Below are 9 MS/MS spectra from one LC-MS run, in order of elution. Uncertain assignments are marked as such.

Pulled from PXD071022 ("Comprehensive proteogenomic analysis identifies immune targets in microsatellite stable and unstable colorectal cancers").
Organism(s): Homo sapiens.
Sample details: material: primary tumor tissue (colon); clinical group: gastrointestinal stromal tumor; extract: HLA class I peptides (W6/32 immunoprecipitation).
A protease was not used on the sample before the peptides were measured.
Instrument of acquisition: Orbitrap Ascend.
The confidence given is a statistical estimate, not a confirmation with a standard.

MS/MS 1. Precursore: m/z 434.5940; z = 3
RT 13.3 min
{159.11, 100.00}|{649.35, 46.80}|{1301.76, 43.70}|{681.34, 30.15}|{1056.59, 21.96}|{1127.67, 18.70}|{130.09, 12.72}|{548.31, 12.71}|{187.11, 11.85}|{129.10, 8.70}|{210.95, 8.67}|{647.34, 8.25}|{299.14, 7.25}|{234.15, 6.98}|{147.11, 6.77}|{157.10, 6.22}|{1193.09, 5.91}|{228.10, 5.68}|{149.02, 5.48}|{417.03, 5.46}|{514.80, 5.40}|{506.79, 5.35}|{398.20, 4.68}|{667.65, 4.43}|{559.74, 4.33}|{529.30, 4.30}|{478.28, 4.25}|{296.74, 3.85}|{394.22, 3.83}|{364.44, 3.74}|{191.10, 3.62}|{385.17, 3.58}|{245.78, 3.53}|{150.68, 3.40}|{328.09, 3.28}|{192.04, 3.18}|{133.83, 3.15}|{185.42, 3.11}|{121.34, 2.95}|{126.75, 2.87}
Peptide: no peptide assigned

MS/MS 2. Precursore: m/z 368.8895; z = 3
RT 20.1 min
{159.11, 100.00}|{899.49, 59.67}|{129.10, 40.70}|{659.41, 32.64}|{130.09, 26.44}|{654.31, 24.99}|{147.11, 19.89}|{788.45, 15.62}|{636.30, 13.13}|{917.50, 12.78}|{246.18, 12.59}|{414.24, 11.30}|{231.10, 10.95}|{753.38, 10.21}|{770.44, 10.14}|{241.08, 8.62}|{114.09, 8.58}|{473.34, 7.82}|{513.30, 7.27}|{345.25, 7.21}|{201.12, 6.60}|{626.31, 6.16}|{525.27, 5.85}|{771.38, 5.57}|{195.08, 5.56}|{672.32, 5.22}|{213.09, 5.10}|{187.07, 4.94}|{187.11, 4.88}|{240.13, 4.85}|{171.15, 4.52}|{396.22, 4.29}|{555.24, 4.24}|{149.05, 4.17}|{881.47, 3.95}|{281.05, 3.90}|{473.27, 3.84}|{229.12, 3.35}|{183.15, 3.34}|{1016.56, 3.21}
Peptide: no confident match
A peptide near this m/z would explain some peaks: SVEEGEKVVK, charge 3, m/z 368.54; its peaks: y1 147.11, b2 187.11, y2 246.18, y3 345.25, y4 473.34, y6 659.41, y7 788.45, y8 917.50, y9 1016.56

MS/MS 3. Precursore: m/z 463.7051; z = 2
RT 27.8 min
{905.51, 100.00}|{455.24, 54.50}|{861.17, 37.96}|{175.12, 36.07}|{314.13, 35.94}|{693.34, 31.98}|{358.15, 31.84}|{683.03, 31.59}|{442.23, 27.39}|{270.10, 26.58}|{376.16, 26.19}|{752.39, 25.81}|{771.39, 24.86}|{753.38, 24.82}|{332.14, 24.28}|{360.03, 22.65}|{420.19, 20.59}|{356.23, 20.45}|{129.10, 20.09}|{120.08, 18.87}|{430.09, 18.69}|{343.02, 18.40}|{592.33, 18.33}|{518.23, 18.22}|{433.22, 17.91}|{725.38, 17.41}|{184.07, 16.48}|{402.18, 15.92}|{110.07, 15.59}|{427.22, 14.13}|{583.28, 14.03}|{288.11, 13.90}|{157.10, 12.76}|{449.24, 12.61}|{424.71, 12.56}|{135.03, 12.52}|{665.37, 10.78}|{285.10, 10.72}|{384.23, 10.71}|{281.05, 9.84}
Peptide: no confident match

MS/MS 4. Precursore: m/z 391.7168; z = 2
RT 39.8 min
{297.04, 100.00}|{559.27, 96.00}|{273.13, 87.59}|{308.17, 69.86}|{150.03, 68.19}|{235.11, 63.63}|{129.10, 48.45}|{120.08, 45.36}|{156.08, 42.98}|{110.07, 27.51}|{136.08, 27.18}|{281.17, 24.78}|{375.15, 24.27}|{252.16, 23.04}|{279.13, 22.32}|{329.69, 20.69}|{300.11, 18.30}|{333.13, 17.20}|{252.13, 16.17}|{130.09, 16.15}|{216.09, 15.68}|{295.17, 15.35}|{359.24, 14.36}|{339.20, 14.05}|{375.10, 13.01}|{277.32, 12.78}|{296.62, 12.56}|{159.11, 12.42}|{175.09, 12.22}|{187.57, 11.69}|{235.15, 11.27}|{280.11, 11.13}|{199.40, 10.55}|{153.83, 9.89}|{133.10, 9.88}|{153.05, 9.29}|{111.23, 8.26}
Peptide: unknown

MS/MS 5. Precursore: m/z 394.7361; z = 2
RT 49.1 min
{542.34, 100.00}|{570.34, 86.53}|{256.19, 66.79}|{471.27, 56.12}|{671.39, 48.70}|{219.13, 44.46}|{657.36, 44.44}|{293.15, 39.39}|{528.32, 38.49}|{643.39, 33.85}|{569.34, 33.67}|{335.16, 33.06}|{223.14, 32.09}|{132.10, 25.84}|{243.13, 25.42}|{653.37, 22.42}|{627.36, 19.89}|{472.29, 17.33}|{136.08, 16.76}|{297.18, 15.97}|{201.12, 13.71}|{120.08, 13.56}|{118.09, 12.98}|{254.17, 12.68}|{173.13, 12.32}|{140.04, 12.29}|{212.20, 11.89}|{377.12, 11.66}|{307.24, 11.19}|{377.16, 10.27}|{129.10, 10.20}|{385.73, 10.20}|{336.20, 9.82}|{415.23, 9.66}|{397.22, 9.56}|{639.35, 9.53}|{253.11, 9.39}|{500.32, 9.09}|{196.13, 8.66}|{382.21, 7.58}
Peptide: VTGRGVTV
Estimated probability: 35%
Next best: KERGVTV, 30%; LSNRVTV, 10%; RAVGSVTV, 10%
Different peptides fit this precursor.
Peak assignments for the leading candidate: [(542.34, "a6"), (570.34, "b6"), (471.27, "b5"), (671.39, "b7"), (219.13, "y2"), (643.39, "a7"), (653.37, "b7-H2O"), (201.12, "b2"), (118.09, "y1"), (173.13, "a2"), (385.73, "prec-H2O++"), (336.20, "b7++"), (397.22, "b4-NH3")]

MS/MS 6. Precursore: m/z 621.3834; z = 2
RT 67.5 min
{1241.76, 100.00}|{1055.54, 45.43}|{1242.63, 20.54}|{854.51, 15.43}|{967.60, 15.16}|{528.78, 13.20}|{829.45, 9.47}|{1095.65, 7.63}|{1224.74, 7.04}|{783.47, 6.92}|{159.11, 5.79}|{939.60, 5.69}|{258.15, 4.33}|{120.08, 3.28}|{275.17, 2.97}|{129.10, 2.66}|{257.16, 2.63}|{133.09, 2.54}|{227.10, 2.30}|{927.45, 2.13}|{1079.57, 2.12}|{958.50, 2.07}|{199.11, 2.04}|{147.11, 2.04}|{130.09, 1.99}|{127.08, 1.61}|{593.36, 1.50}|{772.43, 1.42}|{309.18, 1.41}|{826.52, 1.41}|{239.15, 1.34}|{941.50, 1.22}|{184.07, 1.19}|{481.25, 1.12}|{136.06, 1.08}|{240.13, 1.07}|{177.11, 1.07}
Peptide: ATIRVLEAIQK
Estimated probability: 90%
Next best: -
Peak assignments: [(1241.76, "prec"), (854.51, "b8"), (967.60, "b9"), (1095.65, "b10"), (783.47, "b7"), (939.60, "a9"), (258.15, "y2-NH3"), (275.17, "y2"), (129.10, "y1-H2O"), (257.16, "y2-H2O"), (147.11, "y1"), (130.09, "y1-NH3"), (826.52, "a8")]

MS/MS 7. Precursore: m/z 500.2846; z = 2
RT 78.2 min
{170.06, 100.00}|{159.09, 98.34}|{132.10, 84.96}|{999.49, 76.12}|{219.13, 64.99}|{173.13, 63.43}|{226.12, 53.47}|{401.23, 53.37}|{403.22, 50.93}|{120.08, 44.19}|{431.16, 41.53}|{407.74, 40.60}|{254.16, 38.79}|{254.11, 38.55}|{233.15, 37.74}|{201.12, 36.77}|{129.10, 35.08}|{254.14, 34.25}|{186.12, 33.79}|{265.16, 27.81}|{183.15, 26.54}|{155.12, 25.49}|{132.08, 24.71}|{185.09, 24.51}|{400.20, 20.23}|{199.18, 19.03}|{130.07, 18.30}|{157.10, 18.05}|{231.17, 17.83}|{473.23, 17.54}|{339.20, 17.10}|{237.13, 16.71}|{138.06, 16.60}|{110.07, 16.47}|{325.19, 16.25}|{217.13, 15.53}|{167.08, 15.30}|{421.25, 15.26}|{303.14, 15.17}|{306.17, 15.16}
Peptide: RPFPVPSSL
Estimated probability: 90%
Next best: -
Peak assignments: [(132.10, "y1"), (219.13, "y2"), (401.23, "b3"), (403.22, "y4"), (120.08, "Imm-F"), (254.16, "b2"), (201.12, "y2-H2O"), (237.13, "b2-NH3"), (306.17, "y3")]

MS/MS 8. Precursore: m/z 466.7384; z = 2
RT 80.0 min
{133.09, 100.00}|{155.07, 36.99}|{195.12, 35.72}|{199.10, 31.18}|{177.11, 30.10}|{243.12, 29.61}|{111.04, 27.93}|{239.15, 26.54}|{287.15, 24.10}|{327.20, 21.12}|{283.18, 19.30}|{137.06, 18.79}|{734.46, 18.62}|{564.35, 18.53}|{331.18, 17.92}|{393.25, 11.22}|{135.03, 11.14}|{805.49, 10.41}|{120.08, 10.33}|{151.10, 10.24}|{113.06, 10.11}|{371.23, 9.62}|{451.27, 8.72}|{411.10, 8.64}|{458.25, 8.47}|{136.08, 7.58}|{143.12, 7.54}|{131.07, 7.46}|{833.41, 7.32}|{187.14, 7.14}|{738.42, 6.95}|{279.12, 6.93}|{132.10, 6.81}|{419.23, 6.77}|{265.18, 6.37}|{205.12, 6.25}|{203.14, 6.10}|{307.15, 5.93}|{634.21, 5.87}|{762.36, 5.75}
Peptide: not identified

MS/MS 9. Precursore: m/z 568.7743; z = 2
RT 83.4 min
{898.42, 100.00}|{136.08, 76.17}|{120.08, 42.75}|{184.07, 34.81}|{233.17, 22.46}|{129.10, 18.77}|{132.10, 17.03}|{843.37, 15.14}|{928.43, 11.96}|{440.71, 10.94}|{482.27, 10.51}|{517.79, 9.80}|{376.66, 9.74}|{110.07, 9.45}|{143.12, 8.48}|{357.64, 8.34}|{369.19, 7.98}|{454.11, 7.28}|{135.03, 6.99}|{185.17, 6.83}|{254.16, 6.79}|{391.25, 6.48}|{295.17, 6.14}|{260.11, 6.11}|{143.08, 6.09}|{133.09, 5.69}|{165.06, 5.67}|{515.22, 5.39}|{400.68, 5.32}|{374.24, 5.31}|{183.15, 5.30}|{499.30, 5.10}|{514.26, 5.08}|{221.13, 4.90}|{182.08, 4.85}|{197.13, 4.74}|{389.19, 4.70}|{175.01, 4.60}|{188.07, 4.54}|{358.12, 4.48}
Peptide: RPDLMDNYL
Estimated probability: 75%
Next best: -
Peak assignments: [(136.08, "Imm-Y"), (132.10, "y1"), (482.27, "b4"), (369.19, "b3"), (254.16, "b2"), (295.17, "y2")]